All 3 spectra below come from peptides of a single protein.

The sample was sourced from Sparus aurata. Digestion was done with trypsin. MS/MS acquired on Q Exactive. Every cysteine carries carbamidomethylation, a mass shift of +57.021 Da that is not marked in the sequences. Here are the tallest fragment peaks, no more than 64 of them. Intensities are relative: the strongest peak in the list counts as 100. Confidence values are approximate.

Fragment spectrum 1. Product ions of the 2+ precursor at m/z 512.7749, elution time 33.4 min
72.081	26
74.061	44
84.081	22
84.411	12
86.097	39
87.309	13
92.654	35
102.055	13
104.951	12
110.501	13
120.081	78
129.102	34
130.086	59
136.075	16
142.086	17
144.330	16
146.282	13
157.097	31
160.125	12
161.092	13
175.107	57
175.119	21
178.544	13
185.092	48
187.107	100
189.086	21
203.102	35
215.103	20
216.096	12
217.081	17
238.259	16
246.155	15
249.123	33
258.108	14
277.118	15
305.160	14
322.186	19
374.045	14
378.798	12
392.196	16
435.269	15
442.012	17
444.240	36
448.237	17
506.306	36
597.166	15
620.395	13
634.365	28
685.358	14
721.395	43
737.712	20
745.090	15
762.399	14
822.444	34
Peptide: TTTSQAIFR
P(correct): 0.99
Other possibilities: n/a
What each peak is:
- a1, 74.061
- Imm-L/I, 86.097
- Imm-F, 120.081
- a2, 175.107
- y1, 175.119
- b2-H2O, 185.092
- b2, 203.102
- y2-NH3, 305.160
- y2, 322.186
- y3, 435.269
- y4, 506.306
- y5, 634.365
- y6, 721.395
- y7, 822.444

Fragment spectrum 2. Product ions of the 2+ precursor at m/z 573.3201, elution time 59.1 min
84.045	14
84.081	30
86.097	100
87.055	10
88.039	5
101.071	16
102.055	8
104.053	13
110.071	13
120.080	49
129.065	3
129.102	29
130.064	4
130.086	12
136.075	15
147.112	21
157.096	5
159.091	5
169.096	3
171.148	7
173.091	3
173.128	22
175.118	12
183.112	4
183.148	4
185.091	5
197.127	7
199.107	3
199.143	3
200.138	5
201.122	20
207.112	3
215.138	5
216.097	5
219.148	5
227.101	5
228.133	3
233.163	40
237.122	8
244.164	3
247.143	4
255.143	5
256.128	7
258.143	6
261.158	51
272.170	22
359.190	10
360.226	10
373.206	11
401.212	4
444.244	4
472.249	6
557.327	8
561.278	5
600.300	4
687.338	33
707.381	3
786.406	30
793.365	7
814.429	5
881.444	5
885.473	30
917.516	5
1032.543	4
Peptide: IFVVSQAEPR
P(correct): 0.99
Other possibilities: n/a
What each peak is:
- Imm-E-H2O, 84.045
- Imm-L/I, 86.097
- Imm-Q, 101.071
- Imm-E, 102.055
- Imm-F, 120.080
- internal VV-CO, 171.148
- y1, 175.118
- internal EP-CO, 199.107
- internal VV, 199.143
- internal SQ, 216.097
- internal FV-CO, 219.148
- internal EP, 227.101
- a2, 233.163
- internal FV, 247.143
- y2-NH3, 255.143
- b2, 261.158
- y2, 272.170
- b3, 360.226
- y3, 401.212
- y4, 472.249
- y5, 600.300
- y6, 687.338
- y7, 786.406
- y8, 885.473
- y9, 1032.543

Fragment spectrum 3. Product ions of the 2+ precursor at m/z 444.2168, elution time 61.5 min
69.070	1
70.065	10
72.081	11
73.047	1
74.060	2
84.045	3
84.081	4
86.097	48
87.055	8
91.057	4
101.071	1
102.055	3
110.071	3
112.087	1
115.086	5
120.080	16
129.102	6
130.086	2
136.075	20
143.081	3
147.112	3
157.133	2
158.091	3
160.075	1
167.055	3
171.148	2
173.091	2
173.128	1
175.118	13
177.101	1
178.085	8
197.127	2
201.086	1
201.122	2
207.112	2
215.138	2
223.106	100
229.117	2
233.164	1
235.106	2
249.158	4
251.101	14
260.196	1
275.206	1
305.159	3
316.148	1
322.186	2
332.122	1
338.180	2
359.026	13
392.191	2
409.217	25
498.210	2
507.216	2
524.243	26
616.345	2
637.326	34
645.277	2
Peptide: SYIDSFR
P(correct): 0.99
Other possibilities: n/a
What each peak is:
- Imm-L/I, 86.097
- Imm-R-NH3, 112.087
- Imm-F, 120.080
- Imm-Y, 136.075
- y1-NH3, 158.091
- y1, 175.118
- internal ID-CO, 201.122
- internal SF-CO, 207.112
- a2, 223.106
- internal ID, 229.117
- internal SF, 235.106
- b2, 251.101
- y2-NH3, 305.159
- internal IDS, 316.148
- y2, 322.186
- y3-NH3, 392.191
- y3, 409.217
- y4-NH3, 507.216
- y4, 524.243
- y5, 637.326

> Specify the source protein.
Aspartate--tRNA ligase, cytoplasmic (DARS1, A0A671XKG4).

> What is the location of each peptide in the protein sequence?
IFVVSQAEPR (172-181), TTTSQAIFR (219-227), SYIDSFR (484-490).

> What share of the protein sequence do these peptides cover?
Of the 531 residues in the protein, the peptides cover 26, or 5%.